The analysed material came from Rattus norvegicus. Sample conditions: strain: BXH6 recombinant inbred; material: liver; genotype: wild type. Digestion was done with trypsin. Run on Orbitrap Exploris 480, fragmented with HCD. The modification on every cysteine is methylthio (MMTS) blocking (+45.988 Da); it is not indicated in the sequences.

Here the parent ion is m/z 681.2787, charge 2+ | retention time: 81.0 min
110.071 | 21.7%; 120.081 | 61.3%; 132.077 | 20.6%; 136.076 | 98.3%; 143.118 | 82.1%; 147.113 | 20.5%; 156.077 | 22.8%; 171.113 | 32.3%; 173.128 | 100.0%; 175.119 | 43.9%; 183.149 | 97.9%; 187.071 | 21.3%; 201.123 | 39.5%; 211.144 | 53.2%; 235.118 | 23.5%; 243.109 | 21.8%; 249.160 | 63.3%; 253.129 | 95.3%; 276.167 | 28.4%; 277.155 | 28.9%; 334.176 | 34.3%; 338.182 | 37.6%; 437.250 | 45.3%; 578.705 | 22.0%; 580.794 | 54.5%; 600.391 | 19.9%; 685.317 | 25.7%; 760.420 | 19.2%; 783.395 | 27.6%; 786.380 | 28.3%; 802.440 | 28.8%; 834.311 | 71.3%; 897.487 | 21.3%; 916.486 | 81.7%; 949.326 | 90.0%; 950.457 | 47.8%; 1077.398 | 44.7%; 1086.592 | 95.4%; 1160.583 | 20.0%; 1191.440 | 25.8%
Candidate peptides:
* GLNQDCCVVYR | high
Elemental formula: C54H88N16O17S4
Calculated mass: 1360.5396 Da
Explained intensity: 28%
Backbone bonds with an ion: 7 of 10
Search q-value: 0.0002
Organism: Rattus norvegicus
Observed mass: 1360.543 Da
Peak labels: Imm-Y at 136.076; a2 at 143.118; b2 at 171.113; y1 at 175.119; y2 at 338.182; y3 at 437.250; y5 at 685.317; y6 at 834.311; y8 at 1077.398; y9 at 1191.440